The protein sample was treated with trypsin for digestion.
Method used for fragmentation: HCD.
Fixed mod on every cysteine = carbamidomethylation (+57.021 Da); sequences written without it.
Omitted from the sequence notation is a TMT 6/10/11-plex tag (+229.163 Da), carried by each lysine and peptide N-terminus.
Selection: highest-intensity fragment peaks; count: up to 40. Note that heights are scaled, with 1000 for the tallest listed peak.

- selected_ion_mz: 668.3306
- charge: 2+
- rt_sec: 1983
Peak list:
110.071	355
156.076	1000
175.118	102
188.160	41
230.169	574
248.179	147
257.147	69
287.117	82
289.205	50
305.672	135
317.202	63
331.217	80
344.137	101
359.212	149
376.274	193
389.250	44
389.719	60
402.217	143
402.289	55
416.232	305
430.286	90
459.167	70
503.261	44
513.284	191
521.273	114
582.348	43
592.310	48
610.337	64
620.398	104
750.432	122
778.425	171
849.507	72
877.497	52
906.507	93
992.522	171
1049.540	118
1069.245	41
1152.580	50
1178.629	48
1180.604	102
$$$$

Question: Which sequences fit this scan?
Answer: EGPPPAVDGMH
Confidence: confident
Next best: none in contention

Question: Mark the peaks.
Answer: 156.08 y1 | 230.17 cleaved tag | 110.07 imm(H) | 416.23 b2 | 513.28 b3 | 992.52 b8 | 778.43 b6 | 359.21 b1 | 750.43 a6 | 1049.54 b9 | 344.14 y3 | 287.12 y2 | 331.22 a1 | 459.17 y4 | 610.34 b4 | 877.50 b7